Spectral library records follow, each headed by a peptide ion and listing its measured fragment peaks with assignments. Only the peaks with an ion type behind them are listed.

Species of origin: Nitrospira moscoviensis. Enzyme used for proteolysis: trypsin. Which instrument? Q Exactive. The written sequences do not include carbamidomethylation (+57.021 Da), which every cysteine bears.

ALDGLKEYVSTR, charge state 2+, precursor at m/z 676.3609
136.075  2669 [immonium Y]
157.133  9714 [a2]
158.092  1148 [y1-17]
175.118  5881 [y1]
185.128  5275 [b2]
258.144  2223 [internal-KE]
286.138  2808 [internal-LDG]
300.154  1168 [b3]
357.174  4383 [b4]
363.196  2061 [y3]
441.735  2807 [y7^2+]
462.264  1534 [y4]
526.787  2076 [y9^2+]
584.301  2988 [y10^2+]
625.327  5235 [y5]
667.353  2537 [prec-18^2+]
754.367  10000 [y6]
882.463  8076 [y7]
995.555  1058 [y8]
1052.565  2919 [y9]
1167.596  4266 [y10]
Posterior probability: 99%